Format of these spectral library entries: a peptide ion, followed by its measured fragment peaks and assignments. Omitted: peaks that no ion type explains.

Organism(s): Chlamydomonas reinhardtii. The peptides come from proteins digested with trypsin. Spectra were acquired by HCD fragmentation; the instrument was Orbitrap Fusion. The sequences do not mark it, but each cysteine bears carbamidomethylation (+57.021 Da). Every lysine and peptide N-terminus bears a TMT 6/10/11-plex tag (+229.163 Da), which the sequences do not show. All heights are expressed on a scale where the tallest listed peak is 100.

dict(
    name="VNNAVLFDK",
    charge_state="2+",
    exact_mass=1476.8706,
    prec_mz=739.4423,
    mz=[230.171,300.131,301.244,329.239,376.276,399.198,443.283,491.303,529.332,557.326,600.367,628.364,638.372,699.438,727.433,730.441,730.933,751.457,812.521,840.516,850.526,921.562,959.584,987.587,1035.610,1085.578,1102.612,1149.650],
    intensity=[83,5,26,37,100,3,18,23,9,27,16,50,36,10,63,21,69,59,4,46,26,16,3,19,11,4,62,41],
    ann=["whole tag","internal-NNA","a1","b1","y1","internal-NNAV","b2","y2","a3","b3","a4","b4","y3","a5","b5","precursor-H2O^2","precursor-NH3^2","y4","a6","b6","y5","y6","a7","b7","y7","b8-NH3","b8","y8"]
)
ID confidence: firm, 99%